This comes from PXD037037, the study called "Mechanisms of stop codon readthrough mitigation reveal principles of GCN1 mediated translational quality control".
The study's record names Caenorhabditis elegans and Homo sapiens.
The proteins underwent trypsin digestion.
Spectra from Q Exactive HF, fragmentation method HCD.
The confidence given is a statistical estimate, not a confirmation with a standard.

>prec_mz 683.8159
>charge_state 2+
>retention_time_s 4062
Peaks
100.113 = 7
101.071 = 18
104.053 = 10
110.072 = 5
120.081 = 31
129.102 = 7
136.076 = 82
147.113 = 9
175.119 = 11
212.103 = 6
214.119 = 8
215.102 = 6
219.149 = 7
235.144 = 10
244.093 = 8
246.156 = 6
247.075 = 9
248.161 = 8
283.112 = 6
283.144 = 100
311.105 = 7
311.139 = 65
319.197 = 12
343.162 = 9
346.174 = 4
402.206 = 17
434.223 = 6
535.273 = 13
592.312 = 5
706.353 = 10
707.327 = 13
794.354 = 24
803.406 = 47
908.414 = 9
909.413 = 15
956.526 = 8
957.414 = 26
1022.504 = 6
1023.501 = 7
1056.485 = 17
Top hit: YFVYSGDTDATK
P(correct): 99%
Close rivals: none close
PTMs: none | Monoisotopic mass: 1365.6089 Da | Explained intensity: 61% | Bond coverage: 9 of 11 | Protein's organism: Caenorhabditis elegans | Observed mass: 1365.617 Da | Residues the ladder does not order: Y1-F2, G6-D7
Identified fragments: 120.081 is imm(F), 129.102 is y1-H2O, 136.076 is imm(Y), 147.113 is y1, 248.161 is y2, 283.144 is a2, 311.139 is b2, 319.197 is y3, 434.223 is y4, 535.273 is y5, 707.327 is y7, 794.354 is y8, 957.414 is y9, 1056.485 is y10